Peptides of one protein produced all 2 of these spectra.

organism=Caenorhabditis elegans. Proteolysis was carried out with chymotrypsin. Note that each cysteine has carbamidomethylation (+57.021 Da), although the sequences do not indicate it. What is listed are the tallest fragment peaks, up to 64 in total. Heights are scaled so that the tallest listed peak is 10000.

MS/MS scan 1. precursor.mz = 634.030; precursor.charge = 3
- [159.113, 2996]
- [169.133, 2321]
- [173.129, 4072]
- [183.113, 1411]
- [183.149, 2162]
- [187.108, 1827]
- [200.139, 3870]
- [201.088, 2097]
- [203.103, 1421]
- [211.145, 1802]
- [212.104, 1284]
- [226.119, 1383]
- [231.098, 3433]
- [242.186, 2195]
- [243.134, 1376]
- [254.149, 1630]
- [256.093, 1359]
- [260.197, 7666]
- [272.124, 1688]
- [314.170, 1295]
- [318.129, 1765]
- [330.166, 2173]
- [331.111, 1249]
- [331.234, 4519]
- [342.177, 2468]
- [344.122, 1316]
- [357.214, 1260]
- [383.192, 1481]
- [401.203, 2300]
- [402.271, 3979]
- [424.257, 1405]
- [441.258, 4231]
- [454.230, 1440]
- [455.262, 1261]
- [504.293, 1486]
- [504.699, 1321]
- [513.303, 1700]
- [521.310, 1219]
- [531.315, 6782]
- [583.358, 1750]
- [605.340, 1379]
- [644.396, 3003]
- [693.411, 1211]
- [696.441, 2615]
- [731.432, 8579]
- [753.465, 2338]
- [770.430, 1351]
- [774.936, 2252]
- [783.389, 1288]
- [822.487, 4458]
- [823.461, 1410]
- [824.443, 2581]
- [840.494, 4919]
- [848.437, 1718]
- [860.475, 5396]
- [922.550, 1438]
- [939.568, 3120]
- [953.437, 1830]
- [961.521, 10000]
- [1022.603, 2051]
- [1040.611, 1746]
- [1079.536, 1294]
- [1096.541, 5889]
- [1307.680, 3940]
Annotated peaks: 260.197 -> y2+, 331.234 -> y3+, 402.271 -> y4+, 531.315 -> y5+, 644.396 -> y6+, 731.432 -> y7+, 860.475 -> y8+, 961.521 -> y9+, 242.186 -> b2+, 583.358 -> b5+, 696.441 -> b6+, 753.465 -> b7+, 840.494 -> b8+, 939.568 -> b9+, 1040.611 -> b10+, 513.303 -> y5-H2O+, 357.214 -> y7-H2O++, 822.487 -> b8-H2O+, 823.461 -> b8-NH3+, 1022.603 -> b10-H2O+, 159.113 -> int SV-CO, 187.108 -> int SV, 200.139 -> int AK, 201.088 -> int EA, 203.103 -> int TE-CO, 231.098 -> int TE, 243.134 -> int IE, 272.124 -> int EAA, 314.170 -> int IEA, 318.129 -> int TES, 330.166 -> int VTE, 342.177 -> int VNQ, 401.203 -> int SIEA, 455.262 -> int VNQI
Putative peptide: LKVNQIGSVTESIEAAKL
P(correct): 99%

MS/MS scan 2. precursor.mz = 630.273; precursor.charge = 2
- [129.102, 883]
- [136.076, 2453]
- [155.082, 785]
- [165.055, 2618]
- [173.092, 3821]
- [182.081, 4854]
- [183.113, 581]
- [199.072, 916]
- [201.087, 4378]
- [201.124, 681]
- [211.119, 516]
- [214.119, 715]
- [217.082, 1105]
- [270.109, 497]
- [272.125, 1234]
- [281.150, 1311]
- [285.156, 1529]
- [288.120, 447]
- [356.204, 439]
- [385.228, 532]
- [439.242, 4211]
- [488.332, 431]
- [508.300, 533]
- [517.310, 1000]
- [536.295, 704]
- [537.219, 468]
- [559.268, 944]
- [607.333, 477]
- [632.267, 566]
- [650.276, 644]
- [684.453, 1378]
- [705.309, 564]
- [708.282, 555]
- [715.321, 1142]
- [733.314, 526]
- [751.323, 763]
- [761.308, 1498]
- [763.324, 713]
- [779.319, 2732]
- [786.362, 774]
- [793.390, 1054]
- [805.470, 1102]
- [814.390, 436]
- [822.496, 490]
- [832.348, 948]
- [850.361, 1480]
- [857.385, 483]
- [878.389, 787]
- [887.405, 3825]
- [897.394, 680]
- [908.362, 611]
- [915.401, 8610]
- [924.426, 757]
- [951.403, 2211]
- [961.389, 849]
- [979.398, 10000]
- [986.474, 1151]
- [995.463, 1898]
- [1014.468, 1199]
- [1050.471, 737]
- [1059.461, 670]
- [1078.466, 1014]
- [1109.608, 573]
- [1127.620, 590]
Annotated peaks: 182.081 -> y1+, 281.150 -> y2+, 857.385 -> y7+, 1059.461 -> y9+, 201.087 -> b2+, 272.125 -> b3+, 559.268 -> b5+, 763.324 -> b7+, 850.361 -> b8+, 979.398 -> b9+, 1078.466 -> b10+, 793.390 -> y7-CH4SO+, 924.426 -> y8-CH4SO+, 995.463 -> y9-CH4SO+, 786.362 -> b8-CH4SO+, 832.348 -> b8-H2O+, 915.401 -> b9-CH4SO+, 961.389 -> b9-H2O+, 1014.468 -> b10-CH4SO+, 173.092 -> a2+, 951.403 -> a9+, 1050.471 -> a10+, 136.076 -> immonium Y
Putative peptide: AEAMRM(ox)GSEVY
P(correct): 98%

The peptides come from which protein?
Enolase (enol-1, Q27527).

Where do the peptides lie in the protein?
AEAMRMGSEVY (179-189), LKVNQIGSVTESIEAAKL (343-360).

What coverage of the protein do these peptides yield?
In residues: 29 of 434, or 7%.